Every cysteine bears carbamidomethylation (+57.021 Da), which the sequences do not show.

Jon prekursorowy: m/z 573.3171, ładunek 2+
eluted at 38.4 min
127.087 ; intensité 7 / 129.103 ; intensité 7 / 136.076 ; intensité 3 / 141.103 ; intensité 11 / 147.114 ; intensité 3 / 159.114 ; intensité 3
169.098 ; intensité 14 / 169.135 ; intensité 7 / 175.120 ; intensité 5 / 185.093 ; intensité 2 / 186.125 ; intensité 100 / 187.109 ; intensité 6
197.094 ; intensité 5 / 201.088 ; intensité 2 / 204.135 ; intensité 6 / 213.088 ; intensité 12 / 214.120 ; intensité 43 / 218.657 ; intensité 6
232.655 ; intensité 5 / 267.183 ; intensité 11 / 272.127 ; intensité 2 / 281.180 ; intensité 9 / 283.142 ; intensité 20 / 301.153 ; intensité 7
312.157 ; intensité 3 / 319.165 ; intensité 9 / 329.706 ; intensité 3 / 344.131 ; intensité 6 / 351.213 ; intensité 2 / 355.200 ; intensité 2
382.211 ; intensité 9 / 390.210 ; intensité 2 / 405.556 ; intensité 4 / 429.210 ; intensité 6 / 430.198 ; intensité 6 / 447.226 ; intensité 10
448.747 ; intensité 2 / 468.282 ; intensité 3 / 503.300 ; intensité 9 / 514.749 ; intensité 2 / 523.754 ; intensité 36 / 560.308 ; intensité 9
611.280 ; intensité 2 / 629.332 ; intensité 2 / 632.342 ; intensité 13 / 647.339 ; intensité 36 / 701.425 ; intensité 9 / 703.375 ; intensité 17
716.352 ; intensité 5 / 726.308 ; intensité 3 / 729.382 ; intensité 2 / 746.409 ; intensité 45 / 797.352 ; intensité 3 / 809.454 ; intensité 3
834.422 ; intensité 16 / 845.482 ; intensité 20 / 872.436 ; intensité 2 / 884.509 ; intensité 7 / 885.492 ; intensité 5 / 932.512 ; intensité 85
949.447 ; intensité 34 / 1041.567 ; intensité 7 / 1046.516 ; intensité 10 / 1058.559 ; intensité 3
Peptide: NVSVVSLQDGK
Confidence: confident
Modified residues: none; Elemental formula: C48H84N14O18; Theoretical neutral mass: 1144.6088 Da; Precursor mass error: +9.5 ppm; Backbone bonds with an ion: 9 of 10; Measured neutral mass: 1144.620 Da
Fragment ions:
147.114: y1
204.135: y2
319.165: y3
447.226: y4
560.308: y5
647.339: y6
746.409: y7
845.482: y8
932.512: y9
214.120: b2
301.153: b3
129.103: y1-H2O
187.109: y2-NH3
429.210: y4-H2O
430.198: y4-NH3
629.332: y6-H2O
729.382: y7-NH3
197.094: b2-NH3
283.142: b3-H2O
382.211: b4-H2O
809.454: b8-H2O
186.125: a2

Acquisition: Species sampled: Homo sapiens. Spectra were acquired by HCD fragmentation.